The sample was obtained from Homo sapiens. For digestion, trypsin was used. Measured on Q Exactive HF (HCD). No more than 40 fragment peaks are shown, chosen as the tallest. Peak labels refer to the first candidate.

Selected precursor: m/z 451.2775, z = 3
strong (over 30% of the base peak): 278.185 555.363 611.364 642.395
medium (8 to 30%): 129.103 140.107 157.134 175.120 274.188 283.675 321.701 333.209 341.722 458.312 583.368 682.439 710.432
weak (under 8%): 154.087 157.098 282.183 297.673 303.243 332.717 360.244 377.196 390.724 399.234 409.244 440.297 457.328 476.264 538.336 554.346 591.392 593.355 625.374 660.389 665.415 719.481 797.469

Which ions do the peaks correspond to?
129.103 is internal GV-CO; 157.098 is internal GV; 175.120 is y1; 274.188 is y2; 278.185 is y4^2; 282.183 is internal PK[+56.0262]; 297.673 is b6-NH3^2; 321.701 is y5^2; 390.724 is b8-NH3^2; 399.234 is b8^2; 440.297 is b4; 458.312 is y3; 538.336 is y4-NH3; 554.346 is b5; 555.363 is y4; 583.368 is a6; 593.355 is b6-H2O; 611.364 is b6; 625.374 is y5-NH3; 642.395 is y5; 682.439 is a7; 710.432 is b7; 797.469 is b8

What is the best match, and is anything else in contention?
IRGINGVSPK[+56.0262]VR
Match confidence: probable
Alternatives: none close

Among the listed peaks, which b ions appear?
b4, b5, b6, b7 and b8.

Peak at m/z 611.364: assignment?
Identity of m/z 611.364: b6 - the first 6 residues (IRGING), charge 1+.

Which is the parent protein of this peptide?
Large ribosomal subunit protein uL30 (RPL7, P18124), residues 95 to 106.

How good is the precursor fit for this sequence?
Calc. m/z 451.2771, error +0.8 ppm.